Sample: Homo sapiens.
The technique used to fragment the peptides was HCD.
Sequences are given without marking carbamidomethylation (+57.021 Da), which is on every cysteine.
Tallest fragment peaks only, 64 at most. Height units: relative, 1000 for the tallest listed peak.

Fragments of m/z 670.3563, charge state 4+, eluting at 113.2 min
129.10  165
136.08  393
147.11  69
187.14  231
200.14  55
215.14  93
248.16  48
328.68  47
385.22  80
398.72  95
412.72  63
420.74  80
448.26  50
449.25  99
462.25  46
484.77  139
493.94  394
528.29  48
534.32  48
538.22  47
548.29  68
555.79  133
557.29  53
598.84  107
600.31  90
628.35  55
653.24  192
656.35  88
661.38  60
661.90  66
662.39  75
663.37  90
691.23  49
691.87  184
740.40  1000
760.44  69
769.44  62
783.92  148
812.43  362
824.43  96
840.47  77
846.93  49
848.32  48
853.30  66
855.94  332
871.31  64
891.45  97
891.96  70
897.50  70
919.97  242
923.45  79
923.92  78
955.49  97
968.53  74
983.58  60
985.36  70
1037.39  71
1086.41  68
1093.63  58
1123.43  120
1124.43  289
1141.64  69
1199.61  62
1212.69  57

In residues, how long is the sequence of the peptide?
It has 26 residues.

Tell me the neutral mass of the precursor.
Computed: 2677.396 Da. Method: (m/z − 1.00728) × 4.

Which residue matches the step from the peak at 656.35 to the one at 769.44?
It works out to 113.09, which fits leucine or isoleucine (L/I) (residue mass 113.08).

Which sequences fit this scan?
{"KQHYVLAGASGSPGEEVAIRPSTAPR": "99%"}

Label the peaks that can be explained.
y6 (628.35) | y10^2+ (534.32) | y11^2+ (598.84) | y12^2+ (663.37) | y13^2+ (691.87) | y14^2+ (740.40) | y14^3+ (493.94) | y15^2+ (783.92) | y16^2+ (812.43) | y19^2+ (919.97) | y20^2+ (955.49) | b4 (557.29) | b5 (656.35) | b5^2+ (328.68) | b6 (769.44) | b6^2+ (385.22) | b7 (840.47) | b7^2+ (420.74) | b8 (897.50) | b8^2+ (449.25) | b9 (968.53) | b9^2+ (484.77) | b10^2+ (528.29) | b12 (1199.61) | b12^2+ (600.31) | b18^2+ (891.45) | imm(Y) (136.08)

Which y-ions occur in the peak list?
y6, y10, y11, y12, y13, y14, y15, y16, y19 and y20.

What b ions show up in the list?
b4, b5, b6, b7, b8, b9, b10, b12 and b18.

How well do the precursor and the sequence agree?
The calculated m/z equals 670.3557; accordingly, the error equals +0.9 ppm.